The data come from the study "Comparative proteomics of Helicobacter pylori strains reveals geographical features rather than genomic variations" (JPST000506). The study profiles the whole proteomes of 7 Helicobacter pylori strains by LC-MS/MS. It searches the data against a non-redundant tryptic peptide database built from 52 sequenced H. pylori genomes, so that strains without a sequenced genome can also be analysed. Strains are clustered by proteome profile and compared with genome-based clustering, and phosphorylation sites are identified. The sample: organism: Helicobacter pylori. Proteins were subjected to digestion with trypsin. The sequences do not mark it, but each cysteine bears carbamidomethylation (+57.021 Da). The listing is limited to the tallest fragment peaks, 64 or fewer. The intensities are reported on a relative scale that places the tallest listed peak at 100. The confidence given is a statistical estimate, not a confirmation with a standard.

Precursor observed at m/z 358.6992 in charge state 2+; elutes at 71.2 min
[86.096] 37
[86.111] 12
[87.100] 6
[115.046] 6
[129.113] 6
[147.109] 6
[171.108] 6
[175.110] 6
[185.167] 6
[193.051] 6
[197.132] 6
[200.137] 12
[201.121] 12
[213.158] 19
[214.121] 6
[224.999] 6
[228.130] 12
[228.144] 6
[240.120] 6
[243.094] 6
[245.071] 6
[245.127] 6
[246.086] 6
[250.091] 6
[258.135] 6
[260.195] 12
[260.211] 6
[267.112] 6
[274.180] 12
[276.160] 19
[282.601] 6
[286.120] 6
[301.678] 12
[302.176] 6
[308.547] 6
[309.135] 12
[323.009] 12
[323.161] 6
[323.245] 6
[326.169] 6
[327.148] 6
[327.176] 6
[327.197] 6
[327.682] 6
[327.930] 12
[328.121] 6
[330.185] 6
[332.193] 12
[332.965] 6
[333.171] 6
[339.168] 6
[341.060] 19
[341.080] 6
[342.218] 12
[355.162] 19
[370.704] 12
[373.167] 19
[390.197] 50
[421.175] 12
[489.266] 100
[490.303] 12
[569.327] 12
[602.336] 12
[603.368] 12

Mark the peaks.
147.109  y1 +K
276.160  y2 +E
390.197  y3 +N
489.266  y4 +V
245.127  y4++
602.336  y5 +I
301.678  y5++
330.185  y6++ +G
115.046  b2 +GG
228.130  b3 +I
327.197  b4 +V
258.135  y2-H2O
373.167  y3-NH3
200.137  a3
171.108  internal-GI
213.158  internal-IV
86.096  L/I immonium
87.100  L/I immonium isotope
302.176  y5++ isotope

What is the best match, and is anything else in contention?
GGIVNEK
Match confidence: 99%